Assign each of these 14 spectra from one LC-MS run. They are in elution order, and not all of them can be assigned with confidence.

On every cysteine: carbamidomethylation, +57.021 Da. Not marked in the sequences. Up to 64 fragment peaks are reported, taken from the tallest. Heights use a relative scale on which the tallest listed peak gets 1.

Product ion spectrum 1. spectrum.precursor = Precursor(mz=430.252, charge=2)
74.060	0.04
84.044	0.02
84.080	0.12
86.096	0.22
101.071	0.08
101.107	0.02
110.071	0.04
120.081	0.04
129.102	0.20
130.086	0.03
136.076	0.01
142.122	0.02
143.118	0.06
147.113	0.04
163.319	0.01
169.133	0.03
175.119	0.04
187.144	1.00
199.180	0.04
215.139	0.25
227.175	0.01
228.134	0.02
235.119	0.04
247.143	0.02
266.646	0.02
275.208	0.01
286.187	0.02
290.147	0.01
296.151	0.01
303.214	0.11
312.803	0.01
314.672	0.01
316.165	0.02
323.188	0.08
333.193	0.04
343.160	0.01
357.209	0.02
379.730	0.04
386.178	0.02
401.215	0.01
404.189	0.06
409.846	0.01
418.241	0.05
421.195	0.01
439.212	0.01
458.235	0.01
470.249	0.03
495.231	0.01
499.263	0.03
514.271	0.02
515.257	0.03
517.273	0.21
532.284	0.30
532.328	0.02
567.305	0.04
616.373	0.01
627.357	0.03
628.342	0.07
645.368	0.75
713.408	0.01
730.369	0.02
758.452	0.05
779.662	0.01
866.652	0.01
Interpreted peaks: y1+ 147.113; y2+ 303.214; y3+ 418.241; y4+ 532.284; y4++ 266.646; y5+ 645.368; y5++ 323.188; y6+ 758.452; y6++ 379.730; b2+ 215.139; y1-H2O+ 129.102; y1-NH3+ 130.086; y2-NH3+ 286.187; y3-NH3+ 401.215; y4-H2O+ 514.271; y4-NH3+ 515.257; y5-H2O+ 627.357; y5-NH3+ 628.342; y5-NH3++ 314.672; a1+ 74.060; a2+ 187.144; int. IL-CO 199.180; int. IL 227.175; int. LN 228.134; int. LND 343.160; int. NDR 386.178; int. LNDR 499.263; K-NH3 immonium 84.080; L/I immonium 86.096; K immonium 101.107
Match: TILNDRK (tentative, 40%); alternatively TILDNRK (speculative, 35%)
These differ by one swap of neighbours.

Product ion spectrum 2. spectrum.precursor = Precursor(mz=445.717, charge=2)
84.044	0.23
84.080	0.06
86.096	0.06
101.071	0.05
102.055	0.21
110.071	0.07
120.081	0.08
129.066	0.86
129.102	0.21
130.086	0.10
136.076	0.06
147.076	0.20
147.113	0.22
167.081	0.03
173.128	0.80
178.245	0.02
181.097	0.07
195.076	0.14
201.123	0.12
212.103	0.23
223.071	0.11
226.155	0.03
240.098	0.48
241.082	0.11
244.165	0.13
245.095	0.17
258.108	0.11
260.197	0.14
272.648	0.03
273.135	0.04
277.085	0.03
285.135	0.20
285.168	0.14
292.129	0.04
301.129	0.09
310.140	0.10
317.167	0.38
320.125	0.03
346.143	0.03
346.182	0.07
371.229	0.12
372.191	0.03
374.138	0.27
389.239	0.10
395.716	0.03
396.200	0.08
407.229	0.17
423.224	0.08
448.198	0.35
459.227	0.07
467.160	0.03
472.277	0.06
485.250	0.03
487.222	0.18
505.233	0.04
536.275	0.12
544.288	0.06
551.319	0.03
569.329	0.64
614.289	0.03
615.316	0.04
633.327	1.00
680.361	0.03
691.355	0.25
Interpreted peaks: y1+ 147.113; y2+ 260.197; y3+ 389.239; y4+ 536.275; y5+ 633.327; y5++ 317.167; b2+ 258.108; y1-H2O+ 129.102; y1-NH3+ 130.086; y3-H2O+ 371.229; y4-CH4SO+ 472.277; y5-CH4SO+ 569.329; y5-H2O+ 615.316; y5-CH4SO++ 285.168; y6-H2O++ 372.191; b2-H2O+ 240.098; b2-NH3+ 241.082; a1+ 102.055; int. PM(ox)E 374.138; int. PM(ox)EL 487.222; E-H2O immonium 84.044; K-NH3 immonium 84.080; L/I immonium 86.096; Q immonium 101.071
Match: EQPM(ox)ELK (good, 90%)
Intensity explained: 50% | Backbone bonds with an ion: 5 of 6 | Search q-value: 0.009
Probable co-eluting peptide: TVFHYPK (2+), giving b2+ 201.123; y2+ 244.165; y3+ 407.229; b4+ 485.250; y4+ 544.288; y5+ 691.355

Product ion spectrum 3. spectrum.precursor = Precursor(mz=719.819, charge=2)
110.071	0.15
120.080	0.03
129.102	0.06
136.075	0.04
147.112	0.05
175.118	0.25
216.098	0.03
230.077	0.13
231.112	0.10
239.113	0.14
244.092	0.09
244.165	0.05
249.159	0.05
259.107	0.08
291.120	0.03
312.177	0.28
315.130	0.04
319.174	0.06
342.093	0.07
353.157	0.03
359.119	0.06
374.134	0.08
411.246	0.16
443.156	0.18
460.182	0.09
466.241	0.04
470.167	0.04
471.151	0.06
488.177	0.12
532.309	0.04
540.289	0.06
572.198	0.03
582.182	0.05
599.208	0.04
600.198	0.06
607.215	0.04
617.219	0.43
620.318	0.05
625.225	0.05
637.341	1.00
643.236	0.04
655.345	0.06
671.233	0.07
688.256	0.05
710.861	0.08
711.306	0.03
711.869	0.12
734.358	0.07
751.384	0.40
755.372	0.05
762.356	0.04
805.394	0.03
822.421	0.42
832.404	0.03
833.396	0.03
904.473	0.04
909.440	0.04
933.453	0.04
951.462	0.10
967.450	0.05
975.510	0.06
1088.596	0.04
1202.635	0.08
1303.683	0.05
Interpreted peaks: no ion series assigned
Match: unassigned

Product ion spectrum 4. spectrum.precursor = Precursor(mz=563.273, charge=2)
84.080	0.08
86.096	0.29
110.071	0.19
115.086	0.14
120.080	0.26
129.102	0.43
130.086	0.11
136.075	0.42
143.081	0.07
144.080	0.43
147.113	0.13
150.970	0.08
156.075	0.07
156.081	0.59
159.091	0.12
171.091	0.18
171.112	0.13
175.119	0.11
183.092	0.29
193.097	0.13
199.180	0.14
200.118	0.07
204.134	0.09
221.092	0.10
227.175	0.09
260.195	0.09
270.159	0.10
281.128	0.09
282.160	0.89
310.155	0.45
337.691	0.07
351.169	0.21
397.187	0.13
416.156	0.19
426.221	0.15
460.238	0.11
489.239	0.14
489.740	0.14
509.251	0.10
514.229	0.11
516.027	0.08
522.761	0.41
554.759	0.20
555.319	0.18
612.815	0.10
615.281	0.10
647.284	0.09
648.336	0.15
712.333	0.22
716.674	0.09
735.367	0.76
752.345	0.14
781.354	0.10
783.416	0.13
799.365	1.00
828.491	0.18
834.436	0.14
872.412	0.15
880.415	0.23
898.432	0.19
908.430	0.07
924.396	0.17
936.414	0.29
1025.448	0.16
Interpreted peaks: no ion series assigned
Match: unidentified

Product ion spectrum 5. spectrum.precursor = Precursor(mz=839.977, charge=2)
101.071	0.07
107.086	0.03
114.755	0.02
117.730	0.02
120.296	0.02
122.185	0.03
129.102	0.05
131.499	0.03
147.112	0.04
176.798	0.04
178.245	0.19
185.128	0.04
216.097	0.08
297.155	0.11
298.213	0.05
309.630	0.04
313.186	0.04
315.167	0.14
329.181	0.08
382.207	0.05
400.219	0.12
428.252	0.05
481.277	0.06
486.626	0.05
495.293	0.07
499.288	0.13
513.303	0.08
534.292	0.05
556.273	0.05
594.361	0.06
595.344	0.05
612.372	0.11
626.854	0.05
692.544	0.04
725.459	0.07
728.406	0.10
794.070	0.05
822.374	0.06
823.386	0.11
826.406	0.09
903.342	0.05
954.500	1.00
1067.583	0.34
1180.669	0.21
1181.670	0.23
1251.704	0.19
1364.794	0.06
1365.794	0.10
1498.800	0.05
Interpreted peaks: no ion series assigned
Match: unknown

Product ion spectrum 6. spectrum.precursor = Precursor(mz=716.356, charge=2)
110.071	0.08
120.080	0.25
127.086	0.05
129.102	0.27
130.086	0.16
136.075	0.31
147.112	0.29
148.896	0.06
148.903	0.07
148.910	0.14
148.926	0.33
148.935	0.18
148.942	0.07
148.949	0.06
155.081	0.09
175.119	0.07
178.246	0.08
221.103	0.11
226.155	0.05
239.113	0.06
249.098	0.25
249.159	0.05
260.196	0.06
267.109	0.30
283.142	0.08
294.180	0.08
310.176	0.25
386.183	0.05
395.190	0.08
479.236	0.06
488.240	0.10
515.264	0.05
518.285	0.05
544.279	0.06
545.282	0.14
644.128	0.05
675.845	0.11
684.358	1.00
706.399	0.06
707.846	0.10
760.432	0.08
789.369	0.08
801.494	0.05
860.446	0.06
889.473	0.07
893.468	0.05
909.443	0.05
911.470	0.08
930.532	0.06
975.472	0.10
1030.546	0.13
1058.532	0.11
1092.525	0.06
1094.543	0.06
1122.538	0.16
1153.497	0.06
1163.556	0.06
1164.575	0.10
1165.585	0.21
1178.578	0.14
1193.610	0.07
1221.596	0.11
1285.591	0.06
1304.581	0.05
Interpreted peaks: y1+ 147.112; y2+ 310.176; y4+ 544.279; b5+ 545.282; b7+ 789.369; b7++ 395.190; b9+ 975.472; b9++ 488.240; b10+ 1122.538; b11+ 1285.591; y1-H2O+ 129.102; y1-NH3+ 130.086; b7-H2O++ 386.183; b9-CH4SO+ 911.470; b9-H2O++ 479.236; b11-CH4SO+ 1221.596; a10+ 1094.543; p-CH4SO++ 684.358; p-NH3++ 707.846; F immonium 120.080; Y immonium 136.075
Match: RGFPSPM(ox)VSFYK (fair, 80%)

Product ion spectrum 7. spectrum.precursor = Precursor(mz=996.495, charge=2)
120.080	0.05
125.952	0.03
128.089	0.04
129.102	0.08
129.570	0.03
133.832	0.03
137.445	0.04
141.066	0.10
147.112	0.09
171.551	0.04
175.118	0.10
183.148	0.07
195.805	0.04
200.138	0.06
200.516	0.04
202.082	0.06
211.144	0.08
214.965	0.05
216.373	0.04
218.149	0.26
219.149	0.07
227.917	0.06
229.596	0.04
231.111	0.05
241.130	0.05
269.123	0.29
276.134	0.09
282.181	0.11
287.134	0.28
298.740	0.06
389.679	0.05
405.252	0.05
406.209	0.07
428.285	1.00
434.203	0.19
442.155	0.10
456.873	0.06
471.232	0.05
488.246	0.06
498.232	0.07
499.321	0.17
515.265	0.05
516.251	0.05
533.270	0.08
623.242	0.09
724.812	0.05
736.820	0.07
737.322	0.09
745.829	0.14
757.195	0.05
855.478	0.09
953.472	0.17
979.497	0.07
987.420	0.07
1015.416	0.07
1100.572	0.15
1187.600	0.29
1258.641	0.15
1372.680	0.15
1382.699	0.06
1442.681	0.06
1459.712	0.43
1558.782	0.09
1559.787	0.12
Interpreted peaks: no ion series assigned
Match: unidentified

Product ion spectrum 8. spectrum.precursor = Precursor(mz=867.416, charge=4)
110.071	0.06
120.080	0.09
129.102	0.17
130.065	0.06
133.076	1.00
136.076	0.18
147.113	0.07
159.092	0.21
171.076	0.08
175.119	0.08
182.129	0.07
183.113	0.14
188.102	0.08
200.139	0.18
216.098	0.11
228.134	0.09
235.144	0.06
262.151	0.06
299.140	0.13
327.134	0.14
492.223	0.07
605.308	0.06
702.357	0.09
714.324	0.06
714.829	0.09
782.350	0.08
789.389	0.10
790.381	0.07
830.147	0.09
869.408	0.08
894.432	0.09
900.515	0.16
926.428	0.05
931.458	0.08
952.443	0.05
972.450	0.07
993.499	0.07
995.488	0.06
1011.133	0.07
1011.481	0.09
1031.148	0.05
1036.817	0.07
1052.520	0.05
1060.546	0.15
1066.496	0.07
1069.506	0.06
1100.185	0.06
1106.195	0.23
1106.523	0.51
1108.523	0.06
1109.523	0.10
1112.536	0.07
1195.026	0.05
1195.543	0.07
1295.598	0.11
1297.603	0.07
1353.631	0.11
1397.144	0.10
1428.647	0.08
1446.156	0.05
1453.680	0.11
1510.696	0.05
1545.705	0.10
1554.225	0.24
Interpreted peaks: no ion series assigned
Match: unknown

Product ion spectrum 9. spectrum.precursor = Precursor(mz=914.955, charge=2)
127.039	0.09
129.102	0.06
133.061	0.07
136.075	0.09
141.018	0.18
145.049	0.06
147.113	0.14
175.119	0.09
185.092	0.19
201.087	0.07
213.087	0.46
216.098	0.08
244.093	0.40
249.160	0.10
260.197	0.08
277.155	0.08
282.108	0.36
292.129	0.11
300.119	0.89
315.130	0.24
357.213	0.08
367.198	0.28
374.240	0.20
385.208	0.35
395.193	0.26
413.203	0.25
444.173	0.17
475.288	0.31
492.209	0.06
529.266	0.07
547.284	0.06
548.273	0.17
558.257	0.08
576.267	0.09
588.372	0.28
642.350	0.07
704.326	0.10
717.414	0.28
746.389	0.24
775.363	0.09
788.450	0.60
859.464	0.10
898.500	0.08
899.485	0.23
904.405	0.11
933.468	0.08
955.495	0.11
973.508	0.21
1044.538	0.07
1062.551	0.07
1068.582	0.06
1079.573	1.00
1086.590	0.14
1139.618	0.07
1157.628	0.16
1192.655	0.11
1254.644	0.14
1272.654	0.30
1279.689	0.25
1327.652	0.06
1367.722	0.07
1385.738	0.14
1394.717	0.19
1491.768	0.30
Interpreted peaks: no ion series assigned
Match: unidentified

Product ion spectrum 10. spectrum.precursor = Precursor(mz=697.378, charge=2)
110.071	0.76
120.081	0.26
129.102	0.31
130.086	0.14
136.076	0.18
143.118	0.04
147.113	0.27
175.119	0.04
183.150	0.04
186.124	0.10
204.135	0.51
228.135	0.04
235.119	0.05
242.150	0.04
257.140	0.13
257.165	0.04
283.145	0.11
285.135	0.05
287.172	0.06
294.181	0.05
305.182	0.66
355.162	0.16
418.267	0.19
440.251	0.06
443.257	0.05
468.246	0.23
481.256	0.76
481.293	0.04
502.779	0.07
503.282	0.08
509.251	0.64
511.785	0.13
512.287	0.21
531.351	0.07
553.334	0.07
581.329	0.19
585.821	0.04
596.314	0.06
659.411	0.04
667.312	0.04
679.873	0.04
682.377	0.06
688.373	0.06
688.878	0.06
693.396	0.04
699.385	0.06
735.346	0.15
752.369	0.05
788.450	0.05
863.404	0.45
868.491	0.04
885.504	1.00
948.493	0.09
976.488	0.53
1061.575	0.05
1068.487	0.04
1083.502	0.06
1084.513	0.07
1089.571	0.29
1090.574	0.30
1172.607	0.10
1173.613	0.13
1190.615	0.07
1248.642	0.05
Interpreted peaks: no ion series assigned
Match: unidentified

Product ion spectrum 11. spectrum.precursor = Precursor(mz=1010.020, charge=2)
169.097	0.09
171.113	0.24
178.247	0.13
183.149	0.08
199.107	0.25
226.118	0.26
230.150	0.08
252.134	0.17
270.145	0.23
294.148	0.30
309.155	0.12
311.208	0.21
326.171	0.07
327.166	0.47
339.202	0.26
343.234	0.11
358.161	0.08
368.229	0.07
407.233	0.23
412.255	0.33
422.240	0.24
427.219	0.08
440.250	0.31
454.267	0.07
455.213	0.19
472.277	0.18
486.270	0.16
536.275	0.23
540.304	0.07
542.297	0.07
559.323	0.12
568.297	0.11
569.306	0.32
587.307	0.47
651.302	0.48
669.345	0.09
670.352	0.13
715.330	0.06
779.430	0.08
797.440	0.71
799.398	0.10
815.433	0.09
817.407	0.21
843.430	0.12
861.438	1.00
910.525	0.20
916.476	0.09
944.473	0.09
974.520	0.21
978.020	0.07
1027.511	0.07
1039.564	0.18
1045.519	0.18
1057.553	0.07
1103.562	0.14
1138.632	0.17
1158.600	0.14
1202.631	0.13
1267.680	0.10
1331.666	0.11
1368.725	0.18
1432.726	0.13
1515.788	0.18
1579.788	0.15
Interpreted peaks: y2+ 294.148; y3+ 407.233; y4+ 536.275; b2+ 199.107; b3+ 270.145; b4+ 327.166; b5+ 440.250; b8+ 817.407; b9+ 916.476; b10+ 1045.519; b11+ 1158.600; y2-CH4SO+ 230.150; y3-CH4SO+ 343.234; y4-CH4SO+ 472.277; y7-NH3+ 843.430; b3-H2O+ 252.134; b4-H2O+ 309.155; b5-H2O+ 422.240; b6-H2O+ 569.306; b7-H2O+ 670.352; b8-H2O+ 799.398; b10-H2O+ 1027.511; a2+ 171.113; a5+ 412.255; int. PAG 226.118; int. PAGL 339.202; int. EVE 358.161; int. PAGLF 486.270
Match: TPAGLFTEVELPINEIM(ox)K at M+1 (good, 90%)
Intensity explained: 47% | Backbone bonds with an ion: 11 of 17

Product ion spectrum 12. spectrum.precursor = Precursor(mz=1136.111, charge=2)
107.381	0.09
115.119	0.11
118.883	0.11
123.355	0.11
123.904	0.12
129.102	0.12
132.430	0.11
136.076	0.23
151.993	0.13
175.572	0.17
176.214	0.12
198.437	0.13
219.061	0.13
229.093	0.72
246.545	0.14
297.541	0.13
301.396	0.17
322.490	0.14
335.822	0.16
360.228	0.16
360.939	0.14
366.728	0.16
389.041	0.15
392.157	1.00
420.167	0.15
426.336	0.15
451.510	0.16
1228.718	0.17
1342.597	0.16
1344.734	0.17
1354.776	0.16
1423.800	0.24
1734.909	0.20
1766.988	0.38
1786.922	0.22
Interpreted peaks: y12+ 1228.718; y17+ 1766.988; b2+ 229.093; b3+ 392.157; y1-H2O+ 129.102; Y immonium 136.076
Match: NNYIPVLNDGGILLGEIDITK (tentative, 60%)

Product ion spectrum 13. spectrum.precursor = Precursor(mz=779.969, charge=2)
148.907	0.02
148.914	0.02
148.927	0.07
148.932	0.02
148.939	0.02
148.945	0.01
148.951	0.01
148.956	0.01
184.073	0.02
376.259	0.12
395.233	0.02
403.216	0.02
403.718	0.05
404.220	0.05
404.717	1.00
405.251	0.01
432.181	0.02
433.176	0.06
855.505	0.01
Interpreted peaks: no ion series assigned
Match: unknown

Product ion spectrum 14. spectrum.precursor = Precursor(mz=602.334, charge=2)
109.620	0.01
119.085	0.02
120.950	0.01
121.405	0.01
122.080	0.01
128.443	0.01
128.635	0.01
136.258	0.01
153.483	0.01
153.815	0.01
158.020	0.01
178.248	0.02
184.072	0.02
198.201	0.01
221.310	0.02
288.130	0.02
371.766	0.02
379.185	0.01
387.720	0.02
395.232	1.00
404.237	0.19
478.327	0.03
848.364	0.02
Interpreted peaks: no ion series assigned
Match: no peptide assigned

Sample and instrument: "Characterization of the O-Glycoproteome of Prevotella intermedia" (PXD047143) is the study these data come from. The sample under study is from Prevotella intermedia ATCC 25611 = DSM 20706. Cells lysed and fractionated; SDS-PAGE into 12 gel segments, in-gel trypsin digestion; Dionex UHPLC with Orbitrap Fusion Lumos, FAIMS, HCD/CID/ETD/EThcD. The sample: strain: ATCC 25611. Cleavage enzyme: trypsin. Data acquired on Orbitrap Fusion Lumos.